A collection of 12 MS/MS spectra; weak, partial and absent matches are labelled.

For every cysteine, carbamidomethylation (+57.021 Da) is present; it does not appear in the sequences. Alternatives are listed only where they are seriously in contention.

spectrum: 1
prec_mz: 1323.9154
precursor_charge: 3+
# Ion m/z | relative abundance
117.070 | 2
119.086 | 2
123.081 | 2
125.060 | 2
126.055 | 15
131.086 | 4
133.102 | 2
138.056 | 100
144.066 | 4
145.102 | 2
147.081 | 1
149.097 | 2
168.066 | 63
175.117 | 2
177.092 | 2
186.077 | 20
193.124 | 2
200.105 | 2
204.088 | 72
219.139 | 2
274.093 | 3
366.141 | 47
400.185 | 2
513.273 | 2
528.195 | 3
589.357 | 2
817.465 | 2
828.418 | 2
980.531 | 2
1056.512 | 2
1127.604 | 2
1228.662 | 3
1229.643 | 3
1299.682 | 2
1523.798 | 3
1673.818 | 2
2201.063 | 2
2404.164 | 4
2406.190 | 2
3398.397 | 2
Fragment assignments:
ion	m/z
y5	589.357
y7	817.465
y8	980.531
y9	1127.604
y10	1228.662
y11	1299.682
b2	200.105
b4	400.185
b5	513.273
y19-H2O^2	1056.512
oxonium HexNAc fragment	138.056
oxonium HexNAc fragment	144.066
oxonium HexNAc-2H2O	168.066
oxonium HexNAc-H2O	186.077
oxonium HexNAc	204.088
oxonium HexHexNAc	366.141
oxonium Hex2HexNAc	528.195
Y0	2201.063
Y1	2404.164
Candidate peptides: {"AQEALSMGNATFYEVESILK with an N-glycan of about 1769 Da, composition not settled": "90%"}

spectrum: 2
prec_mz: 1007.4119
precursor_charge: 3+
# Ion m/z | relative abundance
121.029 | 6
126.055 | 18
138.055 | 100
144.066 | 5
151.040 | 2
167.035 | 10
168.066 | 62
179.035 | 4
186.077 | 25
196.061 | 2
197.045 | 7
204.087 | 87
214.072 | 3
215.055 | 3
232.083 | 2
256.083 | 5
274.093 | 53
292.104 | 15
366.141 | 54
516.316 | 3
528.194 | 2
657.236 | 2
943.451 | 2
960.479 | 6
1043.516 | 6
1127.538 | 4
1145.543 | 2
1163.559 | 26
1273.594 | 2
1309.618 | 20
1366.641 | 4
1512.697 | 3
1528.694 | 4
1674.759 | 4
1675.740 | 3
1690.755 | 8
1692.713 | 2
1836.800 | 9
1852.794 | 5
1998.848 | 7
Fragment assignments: nothing assigned
Candidate peptides: not identified

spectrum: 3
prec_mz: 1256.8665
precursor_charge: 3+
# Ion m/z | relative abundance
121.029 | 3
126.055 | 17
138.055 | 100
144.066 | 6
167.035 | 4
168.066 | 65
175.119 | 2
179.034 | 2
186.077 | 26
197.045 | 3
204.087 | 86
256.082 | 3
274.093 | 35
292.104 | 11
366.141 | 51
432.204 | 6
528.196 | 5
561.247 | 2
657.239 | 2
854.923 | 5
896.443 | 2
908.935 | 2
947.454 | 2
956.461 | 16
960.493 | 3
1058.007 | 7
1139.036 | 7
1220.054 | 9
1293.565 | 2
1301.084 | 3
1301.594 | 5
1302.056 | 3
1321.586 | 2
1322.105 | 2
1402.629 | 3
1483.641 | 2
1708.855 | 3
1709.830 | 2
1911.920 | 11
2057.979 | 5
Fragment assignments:
ion	m/z
y1	175.119
y3	432.204
y4	561.247
oxonium HexNAc fragment	138.055
oxonium HexNAc fragment	144.066
oxonium HexNAc-2H2O	168.066
oxonium HexNAc-H2O	186.077
oxonium HexNAc	204.087
oxonium NeuAc-H2O	274.093
oxonium NeuAc	292.104
oxonium HexHexNAc	366.141
oxonium Hex2HexNAc	528.196
oxonium HexHexNAcNeuAc	657.239
Y0^2	854.923
Y1^2	956.461
Y2^2	1058.007
Y3^2	1139.036
Y4^2	1220.054
Y5^2	1301.084
Y0	1708.855
Y1	1911.920
Y1+Fuc	2057.979
Y5^2 M+1	1301.594
Candidate peptides: {"KTFNLN[+2059.7349]TTEVEPCR": "90%"}

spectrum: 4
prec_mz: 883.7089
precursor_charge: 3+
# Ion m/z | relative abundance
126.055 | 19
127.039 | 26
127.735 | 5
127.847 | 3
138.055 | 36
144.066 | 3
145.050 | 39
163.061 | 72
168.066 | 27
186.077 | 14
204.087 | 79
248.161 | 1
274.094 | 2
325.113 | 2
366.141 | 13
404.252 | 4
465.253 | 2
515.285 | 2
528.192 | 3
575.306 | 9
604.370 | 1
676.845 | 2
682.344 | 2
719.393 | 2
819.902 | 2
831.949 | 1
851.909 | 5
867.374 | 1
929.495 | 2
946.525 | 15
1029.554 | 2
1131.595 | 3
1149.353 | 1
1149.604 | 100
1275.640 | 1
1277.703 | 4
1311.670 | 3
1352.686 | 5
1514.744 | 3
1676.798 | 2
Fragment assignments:
ion	m/z
y2	248.161
y4	404.252
y6	604.370
y7	719.393
b7-NH3	682.344
oxonium HexNAc fragment	138.055
oxonium HexNAc fragment	144.066
oxonium HexNAc-2H2O	168.066
oxonium HexNAc-H2O	186.077
oxonium HexNAc	204.087
oxonium HexHexNAc	366.141
oxonium Hex2HexNAc	528.192
Y1^2	575.306
Y2^2	676.845
Y0	946.525
Y1	1149.604
Y2	1352.686
Y3	1514.744
Y4	1676.798
Candidate peptides: {"LN[+1702.5813]DTVGVTK": "90%"}

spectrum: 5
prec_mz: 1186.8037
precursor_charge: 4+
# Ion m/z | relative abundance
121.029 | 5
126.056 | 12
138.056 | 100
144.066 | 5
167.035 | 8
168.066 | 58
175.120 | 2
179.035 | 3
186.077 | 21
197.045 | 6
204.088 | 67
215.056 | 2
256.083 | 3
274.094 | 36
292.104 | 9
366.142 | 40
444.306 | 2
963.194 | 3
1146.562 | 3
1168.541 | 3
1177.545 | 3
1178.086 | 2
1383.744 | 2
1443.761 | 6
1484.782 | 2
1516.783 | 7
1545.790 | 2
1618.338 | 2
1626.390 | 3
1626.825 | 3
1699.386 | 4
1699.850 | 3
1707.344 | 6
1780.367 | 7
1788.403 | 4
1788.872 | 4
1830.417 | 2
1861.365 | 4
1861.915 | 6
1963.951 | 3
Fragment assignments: nothing assigned
Candidate peptides: no confident match

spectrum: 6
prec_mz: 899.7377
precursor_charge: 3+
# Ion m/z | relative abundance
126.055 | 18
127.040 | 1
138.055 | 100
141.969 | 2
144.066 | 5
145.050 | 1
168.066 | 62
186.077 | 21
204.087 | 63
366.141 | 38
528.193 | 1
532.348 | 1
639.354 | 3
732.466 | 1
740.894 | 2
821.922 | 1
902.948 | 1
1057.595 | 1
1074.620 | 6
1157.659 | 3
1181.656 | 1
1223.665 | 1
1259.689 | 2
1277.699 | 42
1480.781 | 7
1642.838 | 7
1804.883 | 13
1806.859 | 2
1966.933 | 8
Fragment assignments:
ion	m/z
y5	532.348
y7	732.466
oxonium HexNAc fragment	138.055
oxonium HexNAc fragment	144.066
oxonium HexNAc-2H2O	168.066
oxonium HexNAc-H2O	186.077
oxonium HexNAc	204.087
oxonium HexHexNAc	366.141
oxonium Hex2HexNAc	528.193
Y1^2	639.354
Y2^2	740.894
Y3^2	821.922
Y4^2	902.948
Y0	1074.620
Y1	1277.699
Y2	1480.781
Y3	1642.838
Y4	1804.883
Y5	1966.933
Candidate peptides: {"LN[+1622.5816]DTVGVTKK": "90%"}

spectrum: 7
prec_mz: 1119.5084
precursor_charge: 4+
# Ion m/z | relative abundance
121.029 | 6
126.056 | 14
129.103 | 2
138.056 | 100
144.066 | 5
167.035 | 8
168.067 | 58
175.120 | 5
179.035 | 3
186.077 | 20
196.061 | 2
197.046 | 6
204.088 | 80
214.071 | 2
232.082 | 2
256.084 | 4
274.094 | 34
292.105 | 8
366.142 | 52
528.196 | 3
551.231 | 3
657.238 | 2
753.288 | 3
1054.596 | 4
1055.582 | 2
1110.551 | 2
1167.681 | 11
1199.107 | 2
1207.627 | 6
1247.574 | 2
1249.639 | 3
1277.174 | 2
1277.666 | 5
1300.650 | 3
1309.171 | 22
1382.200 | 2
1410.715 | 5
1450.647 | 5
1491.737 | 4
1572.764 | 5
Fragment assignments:
ion	m/z
y1	175.120
y4	551.231
y6	753.288
y11	1247.574
b9	1054.596
b10	1167.681
oxonium HexNAc fragment	138.056
oxonium HexNAc fragment	144.066
oxonium HexNAc-2H2O	168.067
oxonium HexNAc-H2O	186.077
oxonium HexNAc	204.088
oxonium HexHexNAc	366.142
oxonium Hex2HexNAc	528.196
Y0^2	1207.627
Y1^2	1309.171
Y1+Fuc^2	1382.200
Y2^2	1410.715
Y3^2	1491.737
Y4^2	1572.764
Candidate peptides: {"KIESINQQLLPLGNISDNM[+15.9949]DR carrying about 2061 Da of N-glycan of unsettled composition": "90%"}

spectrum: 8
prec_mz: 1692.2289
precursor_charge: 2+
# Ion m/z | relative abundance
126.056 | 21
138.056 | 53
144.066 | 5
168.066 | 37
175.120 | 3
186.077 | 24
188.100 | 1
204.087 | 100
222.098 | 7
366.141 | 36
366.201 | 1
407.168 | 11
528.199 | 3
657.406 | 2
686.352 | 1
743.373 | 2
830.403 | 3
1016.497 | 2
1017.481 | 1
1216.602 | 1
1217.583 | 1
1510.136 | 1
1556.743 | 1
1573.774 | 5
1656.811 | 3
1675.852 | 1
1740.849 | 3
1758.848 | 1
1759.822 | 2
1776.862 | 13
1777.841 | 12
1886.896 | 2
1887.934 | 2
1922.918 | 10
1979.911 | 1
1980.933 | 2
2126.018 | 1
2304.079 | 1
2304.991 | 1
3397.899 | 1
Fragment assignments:
ion	m/z
y1	175.120
y6	686.352
y7	743.373
y8	830.403
y11	1216.602
oxonium HexNAc fragment	138.056
oxonium HexNAc fragment	144.066
oxonium HexNAc-2H2O	168.066
oxonium HexNAc-H2O	186.077
oxonium HexNAc	204.087
oxonium HexHexNAc	366.141
oxonium Hex2HexNAc	528.199
Y0	1573.774
Y1	1776.862
Y1+Fuc	1922.918
Candidate peptides: {"NATASLWSGPGLEDR, glycosylated (about 1810 Da of glycan, composition uncertain)": "90%"}

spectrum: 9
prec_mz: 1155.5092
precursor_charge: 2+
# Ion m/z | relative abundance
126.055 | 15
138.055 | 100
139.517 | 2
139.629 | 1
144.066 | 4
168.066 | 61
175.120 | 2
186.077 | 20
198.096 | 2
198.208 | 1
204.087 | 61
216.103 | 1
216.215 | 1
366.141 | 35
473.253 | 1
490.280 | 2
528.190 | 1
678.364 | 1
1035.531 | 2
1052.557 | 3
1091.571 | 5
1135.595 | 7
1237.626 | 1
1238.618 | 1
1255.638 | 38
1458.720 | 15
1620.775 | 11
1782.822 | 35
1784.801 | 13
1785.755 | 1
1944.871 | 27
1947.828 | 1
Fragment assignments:
ion	m/z
y1	175.120
y4	490.280
y6	678.364
y4-NH3	473.253
oxonium HexNAc fragment	138.055
oxonium HexNAc fragment	144.066
oxonium HexNAc-2H2O	168.066
oxonium HexNAc-H2O	186.077
oxonium HexNAc	204.087
oxonium HexHexNAc	366.141
oxonium Hex2HexNAc	528.190
Y0	1052.557
Y1	1255.638
Y2	1458.720
Y3	1620.775
Y4	1782.822
Y5	1944.871
Candidate peptides: {"FN[+1257.4494]ISTPAFR": "90%"}

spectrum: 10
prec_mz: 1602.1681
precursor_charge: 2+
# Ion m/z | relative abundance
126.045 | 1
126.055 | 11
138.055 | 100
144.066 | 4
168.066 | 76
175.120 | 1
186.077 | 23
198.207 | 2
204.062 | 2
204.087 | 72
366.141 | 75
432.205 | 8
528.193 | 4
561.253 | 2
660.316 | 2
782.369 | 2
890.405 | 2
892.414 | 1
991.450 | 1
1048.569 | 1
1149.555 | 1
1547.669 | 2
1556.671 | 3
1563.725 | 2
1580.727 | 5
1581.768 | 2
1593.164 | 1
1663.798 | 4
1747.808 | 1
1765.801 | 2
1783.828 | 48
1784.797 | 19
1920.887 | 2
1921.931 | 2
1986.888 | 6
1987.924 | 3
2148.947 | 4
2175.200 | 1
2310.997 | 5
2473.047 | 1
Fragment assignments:
ion	m/z
y1	175.120
y3	432.205
y4	561.253
y5	660.316
y7	890.405
y8	991.450
b10	1149.555
oxonium HexNAc fragment	138.055
oxonium HexNAc fragment	144.066
oxonium HexNAc-2H2O	168.066
oxonium HexNAc-H2O	186.077
oxonium HexNAc	204.087
oxonium HexHexNAc	366.141
oxonium Hex2HexNAc	528.193
Y1^2	892.414
Y0	1580.727
Y1	1783.828
Y2	1986.888
Y3	2148.947
Y4	2310.997
Y5	2473.047
Candidate peptides: {"TFNLN[+1622.5816]TTEVEPCR": "90%"}

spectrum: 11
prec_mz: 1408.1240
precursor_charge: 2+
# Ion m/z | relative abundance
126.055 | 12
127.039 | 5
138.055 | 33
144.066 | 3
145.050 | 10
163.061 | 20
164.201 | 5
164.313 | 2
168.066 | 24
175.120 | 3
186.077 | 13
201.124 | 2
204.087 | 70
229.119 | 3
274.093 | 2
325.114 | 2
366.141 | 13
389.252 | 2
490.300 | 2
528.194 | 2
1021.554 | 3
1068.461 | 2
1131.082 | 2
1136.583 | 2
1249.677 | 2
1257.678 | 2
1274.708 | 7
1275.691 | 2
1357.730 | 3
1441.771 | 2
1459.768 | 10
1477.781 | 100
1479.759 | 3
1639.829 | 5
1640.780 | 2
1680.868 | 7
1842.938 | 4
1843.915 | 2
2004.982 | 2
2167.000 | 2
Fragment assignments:
ion	m/z
y1	175.120
y3	389.252
y4	490.300
b2	229.119
a2	201.124
oxonium HexNAc fragment	138.055
oxonium HexNAc fragment	144.066
oxonium HexNAc-2H2O	168.066
oxonium HexNAc-H2O	186.077
oxonium HexNAc	204.087
oxonium HexHexNAc	366.141
oxonium Hex2HexNAc	528.194
Y0	1274.708
Y1	1477.781
Y2	1680.868
Y3	1842.938
Y4	2004.982
Y5	2167.000
Candidate peptides: {"EVIDTN[+1540.5285]LTTLR": "90%"}

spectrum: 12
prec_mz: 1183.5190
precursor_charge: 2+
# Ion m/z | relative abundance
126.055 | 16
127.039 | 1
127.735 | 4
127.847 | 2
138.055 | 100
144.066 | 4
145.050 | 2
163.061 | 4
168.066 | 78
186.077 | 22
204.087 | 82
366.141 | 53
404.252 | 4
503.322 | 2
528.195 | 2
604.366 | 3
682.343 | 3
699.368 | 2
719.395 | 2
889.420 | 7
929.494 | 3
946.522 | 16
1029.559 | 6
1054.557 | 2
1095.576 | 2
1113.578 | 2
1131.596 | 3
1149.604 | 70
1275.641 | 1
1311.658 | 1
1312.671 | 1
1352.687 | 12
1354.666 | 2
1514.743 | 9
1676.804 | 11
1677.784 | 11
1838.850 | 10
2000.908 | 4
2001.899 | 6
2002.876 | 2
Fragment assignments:
ion	m/z
y4	404.252
y5	503.322
y6	604.366
y7	719.395
b7	699.368
b7-NH3	682.343
oxonium HexNAc fragment	138.055
oxonium HexNAc fragment	144.066
oxonium HexNAc-2H2O	168.066
oxonium HexNAc-H2O	186.077
oxonium HexNAc	204.087
oxonium HexHexNAc	366.141
oxonium Hex2HexNAc	528.195
Y0	946.522
Y1	1149.604
Y2	1352.687
Y3	1514.743
Y4	1676.804
Y5	1838.850
Candidate peptides: {"LN[+1419.5022]DTVGVTK": "90%"}

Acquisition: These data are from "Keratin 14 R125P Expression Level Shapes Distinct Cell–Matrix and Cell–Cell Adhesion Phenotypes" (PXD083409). The sample was obtained from Homo sapiens. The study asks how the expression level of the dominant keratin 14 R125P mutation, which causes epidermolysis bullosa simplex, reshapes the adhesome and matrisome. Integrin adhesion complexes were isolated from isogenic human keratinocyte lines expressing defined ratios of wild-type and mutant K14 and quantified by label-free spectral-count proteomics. The sample was digested using trypsin. For these measurements the instrument was Q Exactive HF.